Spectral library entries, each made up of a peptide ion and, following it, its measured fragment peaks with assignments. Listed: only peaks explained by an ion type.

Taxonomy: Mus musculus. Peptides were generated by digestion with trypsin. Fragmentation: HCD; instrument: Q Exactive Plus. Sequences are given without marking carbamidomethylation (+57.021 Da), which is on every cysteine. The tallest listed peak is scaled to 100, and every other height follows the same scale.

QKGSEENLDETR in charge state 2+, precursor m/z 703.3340
1) (101.071 1.9%) [a1]
2) (112.088 4.2%) [imm(R-17)]
3) (129.112 3.3%) [imm(R)]
4) (158.092 1.9%) [y1-17]
5) (175.119 19.5%) [y1]
6) (239.150 53.5%) [b2-18]
7) (240.133 42.7%) [b2-17]
8) (259.143 1.9%) [y2-17]
9) (276.166 39.2%) [y2]
10) (297.156 7.3%) [b3-17]
11) (384.187 7.4%) [b4-17]
12) (405.210 29.8%) [y3]
13) (513.231 3.0%) [b5-17]
14) (520.235 21.2%) [y4]
15) (633.323 18.4%) [y5]
16) (639.303 2.2%) [y11^2+]
17) (639.800 2.7%) [y11^2+ iso1]
18) (642.274 3.5%) [b6-17]
19) (694.325 47.6%) [parent-18^2+]
20) (694.824 55.1%) [parent-17^2+]
21) (747.363 25.5%) [y6]
22) (876.406 27.1%) [y7]
23) (983.441 8.2%) [b9-18]
24) (984.431 5.8%) [b9-17]
25) (1005.450 12.9%) [y8]
26) (1092.482 14.3%) [y9]
27) (1112.484 2.8%) [b10-18]
28) (1131.486 3.4%) [y10-18]
29) (1149.502 100.0%) [y10]
Confidence in the match: 0.99

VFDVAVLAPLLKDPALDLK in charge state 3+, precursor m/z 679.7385
1) (143.118 9.7%) [internal-VA-28]
2) (147.113 13.7%) [y1]
3) (171.112 16.7%) [internal-VA]
4) (183.149 8.7%) [internal-PL-28]
5) (185.164 30.2%) [internal-VL-28]
6) (187.108 16.2%) [internal-DV-28]
7) (201.124 11.2%) [internal-LD-28]
8) (211.143 11.0%) [internal-PL]
9) (213.159 13.5%) [internal-VL]
10) (215.102 10.4%) [internal-DV]
11) (219.149 100.0%) [a2]
12) (227.175 11.6%) [internal-LL]
13) (229.119 11.4%) [internal-LD]
14) (235.107 16.8%) [internal-FD-28]
15) (247.143 19.4%) [b2]
16) (260.196 36.3%) [y2]
17) (263.103 15.0%) [internal-FD]
18) (284.196 41.3%) [internal-AVL]
19) (286.140 38.3%) [internal-DVA]
20) (362.170 89.4%) [b3]
21) (375.219 9.3%) [y3]
22) (385.209 35.2%) [internal-DVAV]
23) (397.207 11.4%) [internal-DPAL]
24) (498.289 9.8%) [y9-17^2+]
25) (656.398 84.5%) [y6]
26) (899.513 14.5%) [y8]
27) (1012.595 14.0%) [y9]
28) (1222.736 82.9%) [y11]
29) (1293.775 13.0%) [y12]
Confidence in the match: 0.99

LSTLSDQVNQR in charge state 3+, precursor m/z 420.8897
1) (88.040 11.3%) [imm(D)]
2) (101.071 14.8%) [imm(Q)]
3) (158.091 8.4%) [y1-17]
4) (173.128 14.2%) [a2]
5) (175.119 100.0%) [y1]
6) (183.113 10.7%) [b2-18]
7) (201.124 9.6%) [b2]
8) (284.161 29.2%) [b3-18]
9) (286.149 9.1%) [y2-17]
10) (302.171 9.6%) [b3]
11) (303.177 12.3%) [y2]
12) (400.192 20.2%) [y3-17]
13) (417.220 97.9%) [y3]
14) (516.289 37.6%) [y4]
15) (627.321 13.9%) [y5-17]
16) (846.405 10.9%) [y7]
Confidence in the match: 0.99

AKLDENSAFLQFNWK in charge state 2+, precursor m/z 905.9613
1) (129.102 100.0%) [y1-18]
2) (130.086 7.8%) [y1-17]
3) (147.112 11.9%) [y1]
4) (159.091 26.0%) [imm(W)]
5) (183.112 6.0%) [b2-17]
6) (200.139 37.0%) [b2]
7) (229.118 3.8%) [internal-LD]
8) (242.150 3.6%) [internal-LQ]
9) (262.118 3.6%) [internal-FN]
10) (273.134 3.7%) [internal-NW-28]
11) (295.213 19.1%) [b3-18]
12) (301.129 3.4%) [internal-NW]
13) (313.223 18.6%) [b3]
14) (316.165 5.0%) [y2-17]
15) (333.192 31.6%) [y2]
16) (357.214 3.4%) [internal-KLD]
17) (358.161 4.5%) [internal-LDE]
18) (389.218 4.0%) [internal-FLQ]
19) (390.177 5.2%) [internal-QFN]
20) (428.250 15.7%) [b4]
21) (430.210 7.9%) [y3-17]
22) (447.234 27.2%) [y3]
23) (557.292 5.8%) [b5]
24) (577.275 6.4%) [y4-17]
25) (594.303 34.4%) [y4]
26) (654.313 4.5%) [b6-17]
27) (671.334 6.2%) [b6]
28) (705.335 12.1%) [y5-17]
29) (722.361 22.5%) [y5]
30) (758.370 6.2%) [b7]
31) (812.381 3.5%) [b8-17]
32) (829.404 8.3%) [b8]
33) (835.445 18.5%) [y6]
34) (897.448 3.7%) [parent-17^2+]
35) (948.484 3.8%) [a9]
36) (976.474 11.9%) [b9]
37) (982.514 21.3%) [y7]
38) (1053.553 15.2%) [y8]
39) (1089.556 11.1%) [b10]
40) (1140.581 15.3%) [y9]
41) (1217.610 8.2%) [b11]
42) (1237.592 4.0%) [y10-17]
43) (1254.624 15.5%) [y10]
44) (1364.694 4.0%) [b12]
45) (1383.671 13.6%) [y11]
46) (1478.728 7.4%) [b13]
47) (1481.677 3.3%) [y12-17]
48) (1498.694 21.5%) [y12]
49) (1594.764 3.5%) [y13-17]
50) (1611.780 20.8%) [y13]
Confidence in the match: 0.99